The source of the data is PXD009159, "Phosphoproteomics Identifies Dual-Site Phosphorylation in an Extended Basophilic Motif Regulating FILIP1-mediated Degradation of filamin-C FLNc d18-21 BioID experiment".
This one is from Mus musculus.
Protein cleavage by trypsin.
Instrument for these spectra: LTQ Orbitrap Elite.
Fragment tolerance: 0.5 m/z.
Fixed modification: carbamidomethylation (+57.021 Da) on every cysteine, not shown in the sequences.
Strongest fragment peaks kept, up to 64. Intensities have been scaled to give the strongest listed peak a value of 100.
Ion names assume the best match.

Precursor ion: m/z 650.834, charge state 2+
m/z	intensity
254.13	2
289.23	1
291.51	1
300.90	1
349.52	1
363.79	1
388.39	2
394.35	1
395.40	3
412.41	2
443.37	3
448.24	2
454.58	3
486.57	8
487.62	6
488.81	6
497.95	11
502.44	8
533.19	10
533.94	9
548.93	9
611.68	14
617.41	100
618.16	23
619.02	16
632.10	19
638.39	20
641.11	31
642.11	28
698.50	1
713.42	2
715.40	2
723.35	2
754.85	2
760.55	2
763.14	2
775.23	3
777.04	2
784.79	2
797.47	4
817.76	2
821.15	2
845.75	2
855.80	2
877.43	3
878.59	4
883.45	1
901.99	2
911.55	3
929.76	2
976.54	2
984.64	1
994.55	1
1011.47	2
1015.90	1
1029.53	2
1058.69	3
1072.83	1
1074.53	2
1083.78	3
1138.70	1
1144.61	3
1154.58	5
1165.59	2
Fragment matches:
b10-18(2+): 497.95
b12: 1154.58
b8: 797.47
y12: 1144.61
b9: 911.55
b4: 412.41
y3: 289.23
Candidate: RPSASSPNNTAAK (confident)
Elemental formula: C52H89N19O20 | Explained intensity: 7% | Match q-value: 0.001 | Order not shown by the fragments: P2-A4, S5-N8